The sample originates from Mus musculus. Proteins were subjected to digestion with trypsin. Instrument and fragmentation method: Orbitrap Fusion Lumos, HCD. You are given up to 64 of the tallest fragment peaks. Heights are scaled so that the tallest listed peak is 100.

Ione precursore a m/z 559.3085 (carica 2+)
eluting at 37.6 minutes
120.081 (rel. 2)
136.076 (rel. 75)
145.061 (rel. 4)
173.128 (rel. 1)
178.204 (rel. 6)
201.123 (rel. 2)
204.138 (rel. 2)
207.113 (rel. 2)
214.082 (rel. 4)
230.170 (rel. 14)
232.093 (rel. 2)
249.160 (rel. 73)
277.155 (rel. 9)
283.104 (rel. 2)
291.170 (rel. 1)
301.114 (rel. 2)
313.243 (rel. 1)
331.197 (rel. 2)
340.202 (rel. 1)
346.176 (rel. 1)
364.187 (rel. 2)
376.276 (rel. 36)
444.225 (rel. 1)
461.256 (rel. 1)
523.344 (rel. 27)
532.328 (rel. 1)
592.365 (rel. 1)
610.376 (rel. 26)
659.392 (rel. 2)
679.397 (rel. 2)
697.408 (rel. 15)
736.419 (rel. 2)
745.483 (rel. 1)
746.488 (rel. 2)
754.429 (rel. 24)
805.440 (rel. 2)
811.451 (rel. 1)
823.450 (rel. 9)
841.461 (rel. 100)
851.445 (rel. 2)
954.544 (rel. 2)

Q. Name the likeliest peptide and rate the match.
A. YISGSSFK(+229.16)
Confidence: 0.99
Also possible: none

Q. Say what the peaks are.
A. 120.081 imm(F) | 136.076 imm(Y) | 145.061 SG internal | 173.128 IS-CO internal | 201.123 IS internal | 214.082 SGS-H2O internal | 230.170 whole tag | 232.093 SGS internal | 249.160 a2 | 277.155 b2 | 340.202 y4-H2O(2+) | 346.176 b3-H2O | 364.187 b3 | 376.276 y1 | 523.344 y2 | 592.365 y3-H2O | 610.376 y3 | 679.397 y4-H2O | 697.408 y4 | 736.419 y5-H2O | 754.429 y5 | 823.450 y6-H2O | 841.461 y6 | 954.544 y7

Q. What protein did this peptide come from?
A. Estradiol 17 beta-dehydrogenase 5 (Akr1c6, P70694), residues 305 to 312.

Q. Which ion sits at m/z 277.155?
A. m/z 277.155 represents b2, namely the first 2 residues (YI), charge 1+.

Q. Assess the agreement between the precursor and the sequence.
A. With a calculated m/z of 559.3082, the error comes to +0.6 ppm.